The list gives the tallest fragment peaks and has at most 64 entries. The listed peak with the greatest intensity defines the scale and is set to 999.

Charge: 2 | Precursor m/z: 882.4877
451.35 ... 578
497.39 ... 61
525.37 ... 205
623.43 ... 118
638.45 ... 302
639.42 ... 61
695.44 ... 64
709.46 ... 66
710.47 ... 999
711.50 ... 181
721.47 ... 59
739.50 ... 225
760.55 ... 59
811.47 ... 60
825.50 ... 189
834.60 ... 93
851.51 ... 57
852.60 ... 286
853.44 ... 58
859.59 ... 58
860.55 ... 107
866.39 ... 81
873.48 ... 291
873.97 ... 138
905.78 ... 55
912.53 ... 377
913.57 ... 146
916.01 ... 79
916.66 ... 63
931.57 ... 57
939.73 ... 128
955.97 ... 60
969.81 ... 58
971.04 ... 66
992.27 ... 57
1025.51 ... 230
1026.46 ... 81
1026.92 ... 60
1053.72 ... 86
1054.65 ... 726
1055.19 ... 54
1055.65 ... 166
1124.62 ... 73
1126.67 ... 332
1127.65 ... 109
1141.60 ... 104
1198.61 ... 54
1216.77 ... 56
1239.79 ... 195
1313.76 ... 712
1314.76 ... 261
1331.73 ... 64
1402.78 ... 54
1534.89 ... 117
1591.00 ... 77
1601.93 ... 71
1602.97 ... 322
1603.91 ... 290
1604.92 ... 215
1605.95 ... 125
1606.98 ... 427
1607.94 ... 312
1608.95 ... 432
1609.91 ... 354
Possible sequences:
1. [TMTpro]-GYLTLSDSGDK[TMTpro] (very strong, 99%)
PTMs: a TMTpro tag on the N-terminus and a TMTpro tag on K11
Bonds covered: 10 of 10
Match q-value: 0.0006
Observed mass: 1762.961 Da
Order not fixed by the main ion series: none
Explained peaks:
- 451.35: y1
- 497.39: a2
- 525.37: b2
- 623.43: y3
- 638.45: b3
- 639.42: b3 13C
- 710.47: y4
- 721.47: b4-H2O
- 739.50: b4
- 825.50: y5
- 834.60: b5-H2O
- 852.60: b5
- 853.44: b5 13C
- 873.48: prec-H2O++
- 912.53: y6
- 913.57: y6 13C
- 939.73: b6
- 1025.51: y7
- 1026.46: y7 13C
- 1054.65: b7
- 1124.62: b8-NH3
- 1126.67: y8
- 1127.65: y8 13C
- 1141.60: b8
- 1198.61: b9
- 1239.79: y9
- 1313.76: b10
- 1314.76: b10 13C
- 1402.78: y10

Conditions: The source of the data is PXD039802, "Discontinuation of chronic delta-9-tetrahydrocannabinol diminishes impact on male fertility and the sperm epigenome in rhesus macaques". Source organism: Macaca mulatta. The sample: run type: fraction series; material: seminal fluid; mixed conditions: pre-THC, moderate THC, heavy THC and post-discontinuation samples plus pooled reference. Cleaved with trypsin. Instrument | Orbitrap Fusion. Low-resolution MS/MS; allow 0.5 m/z on fragment masses.